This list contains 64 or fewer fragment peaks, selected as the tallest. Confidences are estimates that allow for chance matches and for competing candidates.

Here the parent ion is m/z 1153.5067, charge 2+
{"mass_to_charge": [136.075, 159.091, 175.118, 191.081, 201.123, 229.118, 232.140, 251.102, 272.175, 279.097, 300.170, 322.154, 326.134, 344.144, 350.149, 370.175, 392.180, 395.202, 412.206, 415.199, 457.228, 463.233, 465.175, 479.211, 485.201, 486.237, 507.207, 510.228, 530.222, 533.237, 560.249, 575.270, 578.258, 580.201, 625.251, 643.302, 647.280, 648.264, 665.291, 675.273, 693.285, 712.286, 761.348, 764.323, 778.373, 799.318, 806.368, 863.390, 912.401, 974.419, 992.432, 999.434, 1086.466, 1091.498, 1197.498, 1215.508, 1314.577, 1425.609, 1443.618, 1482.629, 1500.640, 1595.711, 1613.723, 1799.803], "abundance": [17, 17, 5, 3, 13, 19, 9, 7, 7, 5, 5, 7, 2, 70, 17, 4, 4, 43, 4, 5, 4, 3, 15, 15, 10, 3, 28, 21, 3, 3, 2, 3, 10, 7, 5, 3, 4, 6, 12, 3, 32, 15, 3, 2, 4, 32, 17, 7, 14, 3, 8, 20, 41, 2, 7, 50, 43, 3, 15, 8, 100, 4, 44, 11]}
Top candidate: DLDYWLGEVESSLSSDDYGR
Confidence in the match: confident, 99%
Formula: C100H144N24O39 | Monoisotopic mass: 2305.0023 Da | Mass error: -1.5 ppm | Neutral mass: 2304.999 Da
Peak labels:
175.118	y1
232.140	y2
395.202	y3
510.228	y4
625.251	y5
712.286	y6
799.318	y7
912.401	y8
999.434	y9
1086.466	y10
1215.508	y11
1314.577	y12
1443.618	y13
1500.640	y14
1613.723	y15
1799.803	y16
229.118	b2
344.144	b3
507.207	b4
693.285	b5
806.368	b6
863.390	b7
992.432	b8
1091.498	b9
1197.498	y11-18
1425.609	y13-18
1482.629	y14-18
1595.711	y15-18
326.134	b3-18
675.273	b5-18
974.419	b8-18
201.123	a2
479.211	a4
665.291	a5
778.373	a6
251.102	internal-DY-28
272.175	internal-WL-28
279.097	internal-DY
300.170	internal-WL
322.154	internal-YW-28
350.149	internal-YW
392.180	internal-LDY
463.233	internal-YWL
465.175	internal-DYW
486.237	internal-WLGE
578.258	internal-LDYW
136.075	immonium Y
159.091	immonium W

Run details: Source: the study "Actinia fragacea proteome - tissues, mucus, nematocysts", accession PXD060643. Sample: Actinia fragacea. Sample conditions: material: nematocysts; extract: SDT buffer protein extract, trypsin digest. The peptides come from proteins digested with trypsin. Note that the instrument was Q Exactive HF.